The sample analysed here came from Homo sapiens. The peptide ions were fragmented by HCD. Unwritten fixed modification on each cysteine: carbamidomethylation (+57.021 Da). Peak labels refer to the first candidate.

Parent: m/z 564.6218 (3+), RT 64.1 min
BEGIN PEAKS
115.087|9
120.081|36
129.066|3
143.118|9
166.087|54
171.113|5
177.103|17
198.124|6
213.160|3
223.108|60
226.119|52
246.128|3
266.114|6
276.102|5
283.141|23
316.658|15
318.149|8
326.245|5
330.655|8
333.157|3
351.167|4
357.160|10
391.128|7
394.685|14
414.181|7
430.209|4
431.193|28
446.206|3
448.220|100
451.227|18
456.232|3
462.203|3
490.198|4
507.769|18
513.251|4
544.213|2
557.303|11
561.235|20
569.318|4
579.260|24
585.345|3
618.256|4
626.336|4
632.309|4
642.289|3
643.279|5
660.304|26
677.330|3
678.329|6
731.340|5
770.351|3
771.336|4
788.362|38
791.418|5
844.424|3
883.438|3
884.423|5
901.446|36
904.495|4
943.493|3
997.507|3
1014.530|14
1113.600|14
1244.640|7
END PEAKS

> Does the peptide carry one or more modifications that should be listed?
Yes: oxidation on M3.

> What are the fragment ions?
ion	m/z
y1 +F	166.087
y2 +G	223.108
y3 +Q	351.167
y4 +P	448.220
y5 +M	579.260
y6 +V	678.329
y7 +L	791.418
y8 +L	904.495
b2 +GI	171.113
b3 +M[Oxidation]	318.149
b4 +Q	446.206
b5 +D	561.235
b6 +V	660.304
b7 +Q	788.362
b8 +L	901.446
b9 +L	1014.530
b10 +V	1113.600
b11 +M	1244.640
y3-H2O	333.157
y4-H2O	430.209
y4-NH3	431.193
b5-NH3	544.213
b6-H2O	642.289
b6-NH3	643.279
b7-H2O	770.351
b7-NH3	771.336
b8-H2O	883.438
b8-NH3	884.423
b9-NH3	997.507
a2	143.118
a6	632.309
internal-PQ-CO	198.124
internal-LV	213.160
internal-PQ	226.119
internal-M[Oxidation]Q	276.102
internal-PQG	283.141
internal-LLV	326.245
internal-MPQ	357.160
internal-M[Oxidation]QD	391.128
internal-MPQG	414.181
internal-M[Oxidation]QDV	490.198
F immonium	120.081

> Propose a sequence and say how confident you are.
GIM[Oxidation]QDVQLLVMPQGF
Assignment confidence: 0.99

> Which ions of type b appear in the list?
b2, b3, b4, b5, b6, b7, b8, b9, b10 and b11.

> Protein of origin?
Protein kinase C-binding protein NELL2 (NELL2, Q99435), residues 203 to 217.

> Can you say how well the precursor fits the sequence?
Against the calculated m/z of 564.6214, the error is +0.8 ppm.